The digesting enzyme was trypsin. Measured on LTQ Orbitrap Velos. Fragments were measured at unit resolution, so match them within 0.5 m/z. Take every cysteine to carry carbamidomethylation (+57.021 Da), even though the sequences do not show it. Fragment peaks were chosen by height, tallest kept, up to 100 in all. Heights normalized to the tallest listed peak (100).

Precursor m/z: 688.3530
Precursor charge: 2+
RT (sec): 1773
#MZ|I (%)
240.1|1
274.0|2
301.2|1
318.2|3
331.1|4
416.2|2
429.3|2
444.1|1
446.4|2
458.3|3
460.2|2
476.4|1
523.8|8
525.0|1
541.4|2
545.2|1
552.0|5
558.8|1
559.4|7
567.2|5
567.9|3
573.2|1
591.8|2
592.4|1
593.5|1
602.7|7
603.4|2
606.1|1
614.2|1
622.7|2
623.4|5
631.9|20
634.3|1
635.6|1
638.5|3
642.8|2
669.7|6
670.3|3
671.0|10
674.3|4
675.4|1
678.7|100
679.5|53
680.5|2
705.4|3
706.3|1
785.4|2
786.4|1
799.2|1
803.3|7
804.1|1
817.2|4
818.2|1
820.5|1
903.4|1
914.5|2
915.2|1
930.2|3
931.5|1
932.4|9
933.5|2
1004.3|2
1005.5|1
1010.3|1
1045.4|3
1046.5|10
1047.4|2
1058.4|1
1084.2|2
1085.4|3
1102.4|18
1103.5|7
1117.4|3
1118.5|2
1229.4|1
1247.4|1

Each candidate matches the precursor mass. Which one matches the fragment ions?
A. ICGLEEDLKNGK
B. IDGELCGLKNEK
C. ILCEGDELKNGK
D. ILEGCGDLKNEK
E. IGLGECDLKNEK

Choice A (ICGLEEDLKNGK).

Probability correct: 99%
Fragment annotation: precursor-H2O++ at 679.5, y11++ at 631.9, y10 at 1102.4, y8 at 932.4, y5 at 559.4, y7 at 803.3, y10 isotope at 1103.5, b3 at 331.1, b7 at 817.2, y6 at 674.3, y3 at 318.2, y9 at 1045.4, y10-NH3 at 1085.4, b8 at 930.2, y11-H2O++ at 622.7, y4 at 446.4, b2 at 274.0, y8 isotope at 933.5, y6 isotope at 675.4, b7 isotope at 818.2, y7 isotope at 804.1